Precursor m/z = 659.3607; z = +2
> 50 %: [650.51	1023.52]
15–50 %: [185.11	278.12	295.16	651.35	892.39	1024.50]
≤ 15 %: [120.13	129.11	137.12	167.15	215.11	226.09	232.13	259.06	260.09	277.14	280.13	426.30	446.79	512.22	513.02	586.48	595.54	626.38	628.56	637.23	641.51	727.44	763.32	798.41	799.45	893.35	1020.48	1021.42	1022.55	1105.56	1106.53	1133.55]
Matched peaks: 650.51 (parent-H2O++) | 1023.52 (y9) | 1024.50 (y9 iso1) | 278.12 (b2-NH3) | 295.16 (b2) | 185.11 (y1) | 892.39 (b8) | 1020.48 (b9) | 426.30 (y3) | 277.14 (b2-H2O) | 798.41 (y7) | 1105.56 (a10) | 512.22 (y9++) | 727.44 (y6) | 1021.42 (b9 iso1) | 893.35 (b8 iso1) | 763.32 (b7) | 446.79 (b8++) | 586.48 (y10-H2O++) | 167.15 (y1-H2O) | 1133.55 (b10) | 595.54 (y10++) | 626.38 (y5) | 280.13 (y2-H2O) | 799.45 (y7 iso1)
Peptide call: QR[Label:13C(6)15N(4)]PQATAEQIR[Label:13C(6)15N(4)]
How sure: 99%
Mods: a heavy SILAC label on R2 and a heavy SILAC label on R11 | Molecular formula: C41[13C]12H92N12[15N]8O18 | Calculated monoisotopic mass: 1316.7064 Da | Precursor mass error: +0.4 ppm | Cleavages seen: 9 of 10 | Source protein: Ubiquitin-associated protein 2-like (UBAP2L, Q14157) | Measured neutral mass: 1316.707 Da | Residues whose order the peaks leave open: P3-Q4

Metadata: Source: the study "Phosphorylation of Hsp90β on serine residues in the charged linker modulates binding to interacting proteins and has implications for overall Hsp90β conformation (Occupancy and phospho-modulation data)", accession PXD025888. The sample derives from Homo sapiens. For these measurements the instrument was Orbitrap Fusion. Fragment tolerance: 0.5 m/z.